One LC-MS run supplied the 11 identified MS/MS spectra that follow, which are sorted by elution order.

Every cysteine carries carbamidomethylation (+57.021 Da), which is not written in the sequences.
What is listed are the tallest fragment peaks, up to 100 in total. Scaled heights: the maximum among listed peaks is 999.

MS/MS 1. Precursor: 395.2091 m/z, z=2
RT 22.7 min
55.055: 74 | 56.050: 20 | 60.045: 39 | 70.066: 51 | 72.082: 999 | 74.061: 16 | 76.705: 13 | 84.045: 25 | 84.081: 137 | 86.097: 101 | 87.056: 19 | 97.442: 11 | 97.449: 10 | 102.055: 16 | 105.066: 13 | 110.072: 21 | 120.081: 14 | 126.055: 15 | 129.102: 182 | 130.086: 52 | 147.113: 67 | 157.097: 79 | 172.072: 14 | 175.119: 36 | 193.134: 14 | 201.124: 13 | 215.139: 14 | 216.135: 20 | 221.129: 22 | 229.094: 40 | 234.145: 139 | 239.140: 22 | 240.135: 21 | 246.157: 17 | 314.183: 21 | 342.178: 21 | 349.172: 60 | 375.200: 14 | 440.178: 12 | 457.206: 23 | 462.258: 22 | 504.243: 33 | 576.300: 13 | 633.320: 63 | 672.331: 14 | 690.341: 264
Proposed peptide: VGGNLDSK
Confidence: near certain
Molecular formula: C32H56N10O13
Bond coverage: 7 of 7
Peak identities: {"imm(S)": 60.045, "imm(V)": 72.082, "imm(K-NH3)": 84.081, "imm(L/I)": 86.097, "imm(N)": 87.056, "a2": 129.102, "y1-NH3": 130.086, "y1": 147.113, "b2": 157.097, "internal GN": 172.072, "y2-H2O": 216.135, "internal GGN": 229.094, "y2": 234.145, "internal GGNL": 342.178, "y3": 349.172, "y4": 462.258, "y5": 576.300, "y6": 633.320, "y7-H2O": 672.331, "y7": 690.341}

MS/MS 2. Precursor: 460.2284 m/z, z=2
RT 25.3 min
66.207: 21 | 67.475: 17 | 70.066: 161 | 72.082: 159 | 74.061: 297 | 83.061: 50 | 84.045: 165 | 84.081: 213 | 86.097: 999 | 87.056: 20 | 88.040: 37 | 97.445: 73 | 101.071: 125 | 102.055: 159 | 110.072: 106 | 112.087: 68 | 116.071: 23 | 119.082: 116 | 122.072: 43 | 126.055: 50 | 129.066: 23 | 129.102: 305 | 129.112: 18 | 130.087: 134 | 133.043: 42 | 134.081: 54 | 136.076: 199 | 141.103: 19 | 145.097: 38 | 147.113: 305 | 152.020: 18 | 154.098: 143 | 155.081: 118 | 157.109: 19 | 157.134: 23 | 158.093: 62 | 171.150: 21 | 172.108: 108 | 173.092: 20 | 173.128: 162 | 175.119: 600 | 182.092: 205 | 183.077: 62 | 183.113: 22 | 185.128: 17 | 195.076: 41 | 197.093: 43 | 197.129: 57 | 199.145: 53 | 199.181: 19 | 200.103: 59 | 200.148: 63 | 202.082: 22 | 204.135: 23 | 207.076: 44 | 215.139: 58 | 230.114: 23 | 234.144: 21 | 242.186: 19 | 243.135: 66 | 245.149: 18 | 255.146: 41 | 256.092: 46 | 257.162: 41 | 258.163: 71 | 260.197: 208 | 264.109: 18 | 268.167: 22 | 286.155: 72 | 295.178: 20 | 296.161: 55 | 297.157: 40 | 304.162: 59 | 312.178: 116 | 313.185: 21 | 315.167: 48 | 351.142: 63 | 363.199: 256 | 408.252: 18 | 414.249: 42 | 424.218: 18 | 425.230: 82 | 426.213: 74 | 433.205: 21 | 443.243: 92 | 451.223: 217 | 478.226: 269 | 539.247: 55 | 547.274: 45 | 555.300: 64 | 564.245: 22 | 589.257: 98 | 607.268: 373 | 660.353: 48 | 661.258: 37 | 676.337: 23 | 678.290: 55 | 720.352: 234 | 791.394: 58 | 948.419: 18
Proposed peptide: QALEDSTR
Confidence: near certain
Molecular formula: C36H62N12O16
Bond coverage: 6 of 7
Protein match: Calmin (Clmn, Q8C5W0)
Residues: 237-244
Peak identities: {"imm(T)": 74.061, "imm(E-H2O)": 84.045, "imm(L/I)": 86.097, "imm(D)": 88.040, "a1": 101.071, "imm(E)": 102.055, "imm(R-NH3)": 112.087, "y1-H2O": 157.109, "internal AL-CO": 157.134, "y1-NH3": 158.093, "a2": 172.108, "y1": 175.119, "b2-H2O": 182.092, "b2-NH3": 183.077, "internal AL": 185.128, "b2": 200.103, "internal LE-CO": 215.139, "internal LE": 243.135, "b3-H2O": 295.178, "b3-NH3": 296.161, "b3": 313.185, "y3": 363.199, "b4-H2O": 424.218, "parent-H2O(2+)": 451.223, "y4": 478.226, "b5-H2O": 539.247, "y5-H2O": 589.257, "y5": 607.268, "y6": 720.352, "y7": 791.394}

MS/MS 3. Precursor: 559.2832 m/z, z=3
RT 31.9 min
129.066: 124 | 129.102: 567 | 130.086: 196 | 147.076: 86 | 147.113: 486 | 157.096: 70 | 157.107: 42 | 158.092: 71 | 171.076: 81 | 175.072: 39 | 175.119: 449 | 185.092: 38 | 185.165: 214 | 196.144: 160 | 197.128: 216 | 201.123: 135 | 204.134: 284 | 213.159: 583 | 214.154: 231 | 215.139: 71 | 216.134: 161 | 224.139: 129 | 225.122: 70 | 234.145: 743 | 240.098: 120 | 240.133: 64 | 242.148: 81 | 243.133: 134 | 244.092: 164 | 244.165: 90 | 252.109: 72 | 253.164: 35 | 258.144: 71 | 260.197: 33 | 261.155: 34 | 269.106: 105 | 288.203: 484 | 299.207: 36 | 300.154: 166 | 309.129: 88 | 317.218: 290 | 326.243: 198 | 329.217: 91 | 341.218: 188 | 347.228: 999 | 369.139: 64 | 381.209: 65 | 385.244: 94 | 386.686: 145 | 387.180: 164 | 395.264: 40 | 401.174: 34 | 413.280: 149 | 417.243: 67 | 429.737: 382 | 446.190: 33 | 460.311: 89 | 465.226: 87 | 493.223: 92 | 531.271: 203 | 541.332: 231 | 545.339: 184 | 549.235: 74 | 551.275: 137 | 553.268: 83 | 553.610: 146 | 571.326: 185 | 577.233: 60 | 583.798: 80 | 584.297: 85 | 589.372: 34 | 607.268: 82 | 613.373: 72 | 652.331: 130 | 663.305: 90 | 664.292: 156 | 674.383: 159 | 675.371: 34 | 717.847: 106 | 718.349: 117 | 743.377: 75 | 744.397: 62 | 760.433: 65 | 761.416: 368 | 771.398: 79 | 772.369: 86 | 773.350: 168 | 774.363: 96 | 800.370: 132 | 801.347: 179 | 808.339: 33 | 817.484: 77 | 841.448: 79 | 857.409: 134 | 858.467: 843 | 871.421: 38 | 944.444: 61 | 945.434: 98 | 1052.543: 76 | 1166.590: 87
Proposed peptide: QLMHNGHPSEKEIR
Confidence: near certain
Molecular formula: C70H114N24O22S
Bond coverage: 11 of 13
Protein match: Spectrin beta chain, non-erythrocytic 1 (Sptbn1, Q62261)
Residues: 914-927
Peak identities: {"y1-H2O": 157.107, "y1-NH3": 158.092, "y1": 175.119, "a2": 214.154, "b2-H2O": 224.139, "b2-NH3": 225.122, "b2": 242.148, "y2": 288.203, "internal HNG": 309.129, "y6(2+)": 381.209, "b7-NH3(2+)": 401.174, "y3": 417.243, "y7(2+)": 429.737, "internal HNGH": 446.190, "b4-NH3": 493.223, "y4": 545.339, "parent-NH3(3+)": 553.610, "y10(2+)": 583.798, "y10(2+)+i": 584.297, "b5-NH3": 607.268, "y11(2+)": 652.331, "b6-H2O": 663.305, "b6-NH3": 664.292, "y5": 674.383, "y12(2+)": 717.847, "y12(2+)+i": 718.349, "y6": 761.416, "b7-NH3": 801.347, "y7-NH3": 841.448, "y7": 858.467, "y9": 1052.543, "y10": 1166.590}

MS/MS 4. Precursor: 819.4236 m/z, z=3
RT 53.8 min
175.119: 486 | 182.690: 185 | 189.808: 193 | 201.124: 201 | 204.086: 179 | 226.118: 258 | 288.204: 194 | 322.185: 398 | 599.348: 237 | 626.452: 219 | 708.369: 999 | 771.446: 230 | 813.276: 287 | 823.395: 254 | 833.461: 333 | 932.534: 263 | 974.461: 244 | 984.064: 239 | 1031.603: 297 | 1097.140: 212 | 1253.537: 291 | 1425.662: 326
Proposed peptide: VETLRPHVVGSGGTDKDKEEFR
Confidence: very likely
Molecular formula: C105H170N32O36
Bond coverage: 9 of 21
Protein match: Serine/threonine-protein kinase MARK2 (Mark2, Q05512)
Residues: 653-674
Peak identities: {"y1": 175.119, "a2": 201.124, "y3(2+)": 226.118, "y2": 322.185, "b5": 599.348, "y5": 708.369, "y6": 823.395, "b7": 833.461, "b8": 932.534, "b9": 1031.603, "y13": 1425.662}

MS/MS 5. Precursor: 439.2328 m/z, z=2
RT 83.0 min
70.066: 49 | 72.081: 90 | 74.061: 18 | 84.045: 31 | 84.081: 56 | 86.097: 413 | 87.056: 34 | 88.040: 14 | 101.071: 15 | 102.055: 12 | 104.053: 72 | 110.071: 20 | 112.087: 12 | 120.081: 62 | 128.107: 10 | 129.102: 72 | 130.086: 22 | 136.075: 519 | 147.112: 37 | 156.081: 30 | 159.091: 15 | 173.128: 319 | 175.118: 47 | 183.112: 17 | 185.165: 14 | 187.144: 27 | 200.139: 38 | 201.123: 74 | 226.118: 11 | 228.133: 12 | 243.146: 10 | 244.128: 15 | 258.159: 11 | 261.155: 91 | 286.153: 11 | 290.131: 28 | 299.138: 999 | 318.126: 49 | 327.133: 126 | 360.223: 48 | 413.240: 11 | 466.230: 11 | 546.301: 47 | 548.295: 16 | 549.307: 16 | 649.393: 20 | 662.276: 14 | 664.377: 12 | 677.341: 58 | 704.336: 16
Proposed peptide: SLMWVNK
Confidence: near certain
Molecular formula: C40H64N10O10S
Bond coverage: 5 of 6
Protein match: CB1 cannabinoid receptor-interacting protein 1 (Cnrip1, Q5M8N0)
Residues: 154-160
Peak identities: {"imm(V)": 72.081, "imm(K-NH3)": 84.081, "imm(L/I)": 86.097, "imm(N)": 87.056, "imm(M)": 104.053, "y1-H2O": 129.102, "y1-NH3": 130.086, "y1": 147.112, "imm(W)": 159.091, "a2": 173.128, "b2-H2O": 183.112, "b2": 201.123, "y2-H2O": 243.146, "y2-NH3": 244.128, "y2": 261.155, "y3": 360.223, "y4": 546.301, "y5": 677.341}

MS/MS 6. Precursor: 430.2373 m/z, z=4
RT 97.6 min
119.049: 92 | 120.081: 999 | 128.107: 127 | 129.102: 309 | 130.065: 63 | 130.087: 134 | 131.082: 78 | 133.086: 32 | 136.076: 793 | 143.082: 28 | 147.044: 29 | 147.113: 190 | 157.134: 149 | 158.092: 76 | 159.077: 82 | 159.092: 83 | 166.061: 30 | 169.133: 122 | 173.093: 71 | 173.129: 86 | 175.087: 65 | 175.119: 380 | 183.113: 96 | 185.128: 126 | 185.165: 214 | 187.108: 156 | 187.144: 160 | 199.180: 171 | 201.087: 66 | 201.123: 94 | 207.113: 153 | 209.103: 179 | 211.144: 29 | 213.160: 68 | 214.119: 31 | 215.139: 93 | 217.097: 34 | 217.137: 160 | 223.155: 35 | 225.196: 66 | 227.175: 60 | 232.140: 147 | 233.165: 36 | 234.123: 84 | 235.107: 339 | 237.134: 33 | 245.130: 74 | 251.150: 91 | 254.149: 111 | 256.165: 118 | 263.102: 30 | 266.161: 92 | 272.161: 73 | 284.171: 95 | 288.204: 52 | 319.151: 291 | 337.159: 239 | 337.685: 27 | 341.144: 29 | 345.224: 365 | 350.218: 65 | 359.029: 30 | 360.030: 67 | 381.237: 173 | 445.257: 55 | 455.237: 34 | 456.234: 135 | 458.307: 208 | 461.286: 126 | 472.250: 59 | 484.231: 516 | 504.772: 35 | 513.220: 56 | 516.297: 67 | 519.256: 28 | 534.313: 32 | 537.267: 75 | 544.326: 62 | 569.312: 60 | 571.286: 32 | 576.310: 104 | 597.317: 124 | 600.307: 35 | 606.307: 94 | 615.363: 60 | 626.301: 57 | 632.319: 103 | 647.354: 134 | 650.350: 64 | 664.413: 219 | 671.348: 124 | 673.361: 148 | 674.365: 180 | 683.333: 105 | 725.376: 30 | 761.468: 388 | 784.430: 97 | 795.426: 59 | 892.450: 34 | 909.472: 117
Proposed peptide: HAQFLLVNFNHIHK
Confidence: near certain
Molecular formula: C81H120N24O18
Bond coverage: 10 of 13
Protein match: Phosphatidylinositol 4-kinase alpha (Pi4ka, E9Q3L2)
Residues: 970-983
Peak identities: {"imm(F)": 120.081, "y1-H2O": 129.102, "y1-NH3": 130.087, "y1": 147.113, "b2": 209.103, "y2-H2O": 266.161, "y2": 284.171, "b3-H2O": 319.151, "b3": 337.159, "y7(2+)": 455.237, "a4": 456.234, "b4": 484.231, "y8(2+)": 504.772, "internal NFNH": 513.220, "y4": 534.313, "b5": 597.317, "y6": 795.426, "y7-NH3": 892.450, "y7": 909.472}

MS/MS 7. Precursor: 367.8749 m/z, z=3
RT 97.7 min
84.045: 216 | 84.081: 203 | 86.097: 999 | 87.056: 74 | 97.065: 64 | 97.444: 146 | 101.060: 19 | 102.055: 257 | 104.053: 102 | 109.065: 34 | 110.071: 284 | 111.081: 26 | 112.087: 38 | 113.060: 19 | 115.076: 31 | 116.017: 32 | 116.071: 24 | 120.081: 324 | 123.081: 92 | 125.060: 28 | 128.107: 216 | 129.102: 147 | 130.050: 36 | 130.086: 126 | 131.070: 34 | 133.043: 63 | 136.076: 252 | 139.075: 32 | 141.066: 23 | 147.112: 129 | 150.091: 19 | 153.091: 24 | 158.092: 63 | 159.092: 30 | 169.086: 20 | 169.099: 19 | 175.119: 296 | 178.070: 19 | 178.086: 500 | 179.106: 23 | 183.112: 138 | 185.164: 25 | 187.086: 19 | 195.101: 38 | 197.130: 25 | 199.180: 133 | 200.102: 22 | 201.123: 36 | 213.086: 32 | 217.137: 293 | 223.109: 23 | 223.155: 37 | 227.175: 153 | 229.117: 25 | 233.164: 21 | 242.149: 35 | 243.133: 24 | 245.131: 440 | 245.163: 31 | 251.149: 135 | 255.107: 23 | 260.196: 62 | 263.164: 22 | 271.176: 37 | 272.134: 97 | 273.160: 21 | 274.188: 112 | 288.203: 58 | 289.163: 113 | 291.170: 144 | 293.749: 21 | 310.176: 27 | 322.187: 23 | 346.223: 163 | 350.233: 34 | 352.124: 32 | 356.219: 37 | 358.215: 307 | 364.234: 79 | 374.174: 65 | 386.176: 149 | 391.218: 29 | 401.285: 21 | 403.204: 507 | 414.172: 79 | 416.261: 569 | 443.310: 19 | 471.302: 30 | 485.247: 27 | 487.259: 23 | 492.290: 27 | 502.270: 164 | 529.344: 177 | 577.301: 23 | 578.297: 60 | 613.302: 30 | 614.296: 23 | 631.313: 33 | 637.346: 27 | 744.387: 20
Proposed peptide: MILLEVNNR
Confidence: near certain
Molecular formula: C47H84N14O14S
Bond coverage: 7 of 8
Protein match: Actin-related protein 2/3 complex subunit 2 (Arpc2, Q9CVB6)
Residues: 1-9
Peak identities: {"imm(E-H2O)": 84.045, "imm(L/I)": 86.097, "imm(N)": 87.056, "imm(E)": 102.055, "imm(M)": 104.053, "imm(R-NH3)": 112.087, "y1-NH3": 158.092, "y1": 175.119, "a2": 217.137, "b2": 245.131, "y2-NH3": 272.134, "y2": 289.163, "internal LLE": 356.219, "b3": 358.215, "y3-NH3": 386.176, "y3": 403.204, "b4": 471.302, "y4-NH3": 485.247, "y4": 502.270, "y5-H2O": 613.302, "y5-NH3": 614.296, "y5": 631.313, "y6": 744.387}

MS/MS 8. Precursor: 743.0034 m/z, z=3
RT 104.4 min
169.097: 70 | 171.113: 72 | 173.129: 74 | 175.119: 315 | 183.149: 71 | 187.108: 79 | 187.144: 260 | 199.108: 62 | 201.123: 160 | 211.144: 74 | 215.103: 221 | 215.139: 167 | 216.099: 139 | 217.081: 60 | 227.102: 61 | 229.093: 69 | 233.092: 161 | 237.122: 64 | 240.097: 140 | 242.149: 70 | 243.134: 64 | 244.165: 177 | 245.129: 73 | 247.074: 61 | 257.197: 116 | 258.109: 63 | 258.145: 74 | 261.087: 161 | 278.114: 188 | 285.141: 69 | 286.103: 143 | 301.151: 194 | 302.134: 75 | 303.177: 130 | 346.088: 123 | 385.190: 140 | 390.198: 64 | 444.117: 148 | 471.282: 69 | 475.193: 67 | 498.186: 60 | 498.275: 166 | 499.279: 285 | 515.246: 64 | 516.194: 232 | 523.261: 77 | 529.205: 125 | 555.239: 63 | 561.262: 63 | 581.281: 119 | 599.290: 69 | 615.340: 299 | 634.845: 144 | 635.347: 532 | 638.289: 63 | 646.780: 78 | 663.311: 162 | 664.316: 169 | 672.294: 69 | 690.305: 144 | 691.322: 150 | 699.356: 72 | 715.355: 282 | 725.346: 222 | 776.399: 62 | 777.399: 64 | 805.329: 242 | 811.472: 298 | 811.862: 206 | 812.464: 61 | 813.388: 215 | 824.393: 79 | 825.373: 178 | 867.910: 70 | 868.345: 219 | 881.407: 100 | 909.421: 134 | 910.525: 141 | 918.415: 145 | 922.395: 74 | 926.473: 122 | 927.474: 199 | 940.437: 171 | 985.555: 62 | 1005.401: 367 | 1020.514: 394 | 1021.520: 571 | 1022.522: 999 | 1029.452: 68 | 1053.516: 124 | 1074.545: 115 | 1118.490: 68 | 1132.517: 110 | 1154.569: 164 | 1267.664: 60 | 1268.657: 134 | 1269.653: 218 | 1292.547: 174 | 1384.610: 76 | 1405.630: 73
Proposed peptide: YNNTISELSSLHDDDSNFR
Confidence: near certain
Molecular formula: C93H139N27O37
Bond coverage: 11 of 18
Protein match: Immunoglobulin-like domain-containing receptor 2 (Ildr2, B5TVM2)
Residues: 347-365
Peak identities: {"y1": 175.119, "b2-NH3": 261.087, "b2": 278.114, "b4-H2O": 475.193, "y4": 523.261, "y5": 638.289, "y11(2+)": 646.780, "b7-NH3": 805.329, "y15(2+)": 867.910, "y7": 868.345, "y16-H2O(2+)": 909.421, "y16(2+)": 918.415, "y8": 1005.401, "y9": 1118.490, "y11": 1292.547, "y12": 1405.630}

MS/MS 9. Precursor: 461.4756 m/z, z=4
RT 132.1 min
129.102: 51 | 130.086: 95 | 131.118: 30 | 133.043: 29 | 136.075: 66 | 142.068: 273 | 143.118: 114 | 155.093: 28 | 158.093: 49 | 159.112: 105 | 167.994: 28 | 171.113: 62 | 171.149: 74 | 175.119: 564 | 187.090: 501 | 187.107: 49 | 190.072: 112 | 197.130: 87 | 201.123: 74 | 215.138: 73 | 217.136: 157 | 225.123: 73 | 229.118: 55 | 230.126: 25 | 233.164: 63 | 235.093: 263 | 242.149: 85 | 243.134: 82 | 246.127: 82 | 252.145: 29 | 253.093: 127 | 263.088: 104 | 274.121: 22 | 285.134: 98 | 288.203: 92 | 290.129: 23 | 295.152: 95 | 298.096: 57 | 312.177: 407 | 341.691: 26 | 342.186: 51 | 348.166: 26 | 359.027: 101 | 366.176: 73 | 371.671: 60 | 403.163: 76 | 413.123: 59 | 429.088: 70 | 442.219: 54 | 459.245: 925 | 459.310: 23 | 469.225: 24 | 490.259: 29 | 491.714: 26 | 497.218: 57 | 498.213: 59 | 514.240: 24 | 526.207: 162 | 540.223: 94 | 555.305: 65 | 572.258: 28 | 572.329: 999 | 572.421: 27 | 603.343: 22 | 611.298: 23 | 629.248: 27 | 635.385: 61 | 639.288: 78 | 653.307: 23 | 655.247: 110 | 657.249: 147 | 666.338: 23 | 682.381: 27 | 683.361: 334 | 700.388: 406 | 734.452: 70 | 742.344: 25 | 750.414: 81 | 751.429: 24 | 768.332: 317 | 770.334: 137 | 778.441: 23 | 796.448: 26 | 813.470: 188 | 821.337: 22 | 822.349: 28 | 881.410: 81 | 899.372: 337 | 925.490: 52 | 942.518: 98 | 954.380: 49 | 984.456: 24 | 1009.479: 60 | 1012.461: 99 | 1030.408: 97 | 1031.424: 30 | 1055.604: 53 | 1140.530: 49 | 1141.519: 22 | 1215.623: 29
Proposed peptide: MMLDHCLELQLFHR
Confidence: near certain
Molecular formula: C80H127N23O21S3
Bond coverage: 10 of 13
Protein match: Spectrin alpha chain, non-erythrocytic 1 (Sptan1, P16546)
Residues: 1439-1452
Peak identities: {"imm(C(cam))": 133.043, "y1-NH3": 158.093, "y1": 175.119, "internal LD-CO": 201.123, "internal LE-CO": 215.138, "internal LE-H2O": 225.123, "internal LD": 229.118, "y3(2+)": 230.126, "a2": 235.093, "internal LQ": 242.149, "internal LE": 243.134, "internal CL-CO": 246.127, "internal DH": 253.093, "b2": 263.088, "internal CL": 274.121, "internal FH": 285.134, "y2-NH3": 295.152, "internal HC": 298.096, "y2": 312.177, "y5-NH3(2+)": 342.186, "internal LDH": 366.176, "internal CLE": 403.163, "internal DHC": 413.123, "y3-NH3": 442.219, "y3": 459.245, "internal MLDH": 497.218, "internal LDHC": 526.207, "internal HCLE": 540.223, "y4-NH3": 555.305, "b9(2+)": 572.258, "y4": 572.329, "y5-NH3": 683.361, "y5": 700.388, "y6-NH3": 796.448, "y6": 813.470, "y7-NH3": 925.490, "y7": 942.518, "b8": 1030.408, "y8": 1055.604, "y9": 1215.623}

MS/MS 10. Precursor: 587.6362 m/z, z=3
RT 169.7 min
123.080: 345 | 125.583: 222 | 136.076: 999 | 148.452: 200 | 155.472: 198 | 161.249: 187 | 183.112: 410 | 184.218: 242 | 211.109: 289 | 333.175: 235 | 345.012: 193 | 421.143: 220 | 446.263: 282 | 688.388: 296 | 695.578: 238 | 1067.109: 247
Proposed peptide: (pyro)-QVEELYQSLLELGEK
Confidence: very likely
Molecular formula: C79H125N17O28
Bond coverage: 4 of 14
Protein match: Spectrin alpha chain, non-erythrocytic 1 (Sptan1, P16546)
Residues: 1068-1082
Peak identities: {"imm(Y)": 136.076, "a2": 183.112, "b2": 211.109, "y3": 333.175, "y4": 446.263, "y6": 688.388}

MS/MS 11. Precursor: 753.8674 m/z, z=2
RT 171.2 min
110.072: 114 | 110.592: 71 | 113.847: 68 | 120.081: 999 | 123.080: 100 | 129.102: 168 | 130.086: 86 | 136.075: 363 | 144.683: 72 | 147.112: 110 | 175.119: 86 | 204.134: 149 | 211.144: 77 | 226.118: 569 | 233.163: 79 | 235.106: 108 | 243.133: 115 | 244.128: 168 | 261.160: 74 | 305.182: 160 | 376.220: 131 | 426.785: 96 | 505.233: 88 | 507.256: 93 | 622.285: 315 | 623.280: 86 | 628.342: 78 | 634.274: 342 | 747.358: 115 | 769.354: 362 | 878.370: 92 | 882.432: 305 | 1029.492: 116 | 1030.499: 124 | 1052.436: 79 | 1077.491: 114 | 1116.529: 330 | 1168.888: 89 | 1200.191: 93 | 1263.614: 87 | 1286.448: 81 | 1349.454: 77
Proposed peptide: GSVFSFLFDMATGK
Confidence: near certain
Molecular formula: C70H103N15O20S
Bond coverage: 11 of 13
Protein match: WD repeat-containing protein 13 (Wdr13, Q91V09)
Residues: 326-339
Peak identities: {"imm(F)": 120.081, "y1-H2O": 129.102, "y1-NH3": 130.086, "y1": 147.112, "y2": 204.134, "b3-H2O": 226.118, "internal FL-CO": 233.163, "internal FS": 235.106, "b3": 244.128, "internal FL": 261.160, "y3": 305.182, "y4": 376.220, "y5": 507.256, "y6": 622.285, "y7": 769.354, "y8": 882.432, "y9": 1029.492, "y9+i": 1030.499, "y10": 1116.529, "y11": 1263.614}

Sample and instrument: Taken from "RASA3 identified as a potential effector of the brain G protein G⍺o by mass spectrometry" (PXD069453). Taxon: Mus musculus. Experimental condition: material: whole brain lysate immunoprecipitate; treatment: anti-Gαo IP, GTPγS; dose: 100 µM nucleotide; extract: gel plug in-gel tryptic digest. Enzyme used for proteolysis: trypsin. Run on Q Exactive Plus, fragmented with HCD.